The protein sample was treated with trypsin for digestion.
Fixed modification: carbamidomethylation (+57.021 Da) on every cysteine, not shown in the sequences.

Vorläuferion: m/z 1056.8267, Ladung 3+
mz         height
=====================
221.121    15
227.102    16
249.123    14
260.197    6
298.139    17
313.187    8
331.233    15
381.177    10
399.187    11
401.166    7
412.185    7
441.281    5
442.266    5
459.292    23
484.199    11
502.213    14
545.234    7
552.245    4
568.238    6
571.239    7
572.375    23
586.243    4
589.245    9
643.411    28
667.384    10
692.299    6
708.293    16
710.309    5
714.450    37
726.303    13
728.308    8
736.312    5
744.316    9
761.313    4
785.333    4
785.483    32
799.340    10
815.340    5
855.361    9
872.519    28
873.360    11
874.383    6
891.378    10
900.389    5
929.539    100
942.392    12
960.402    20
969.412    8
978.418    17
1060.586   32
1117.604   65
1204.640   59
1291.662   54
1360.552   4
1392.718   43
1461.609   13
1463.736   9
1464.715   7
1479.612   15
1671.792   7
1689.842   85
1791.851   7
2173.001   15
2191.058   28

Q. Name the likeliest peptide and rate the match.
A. TFYSSSAFSPSSETPEATSSGMGSAAALQALK
Probability: 0.99

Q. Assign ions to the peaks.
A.
m/z 227.102: int PE
m/z 249.123: b2
m/z 260.197: y2
m/z 298.139: int PEA
m/z 313.187: int ALQ
m/z 331.233: y3
m/z 399.187: int TPEA
m/z 401.166: int PSSE
m/z 412.185: b3
m/z 441.281: y4-H2O
m/z 442.266: y4-NH3
m/z 459.292: y4
m/z 502.213: int PSSET
m/z 568.238: b5-H2O
m/z 572.375: y5
m/z 586.243: b5
m/z 643.411: y6
m/z 714.450: y7
m/z 726.303: b7-H2O
m/z 744.316: b7
m/z 785.483: y8
m/z 872.519: y9
m/z 891.378: b8
m/z 929.539: y10
m/z 960.402: b9-H2O
m/z 978.418: b9
m/z 1060.586: y11
m/z 1117.604: y12
m/z 1204.640: y13
m/z 1291.662: y14
m/z 1360.552: b13-H2O
m/z 1392.718: y15
m/z 1461.609: b14-H2O
m/z 1463.736: y16
m/z 1479.612: b14
m/z 1689.842: y18
m/z 2191.058: y23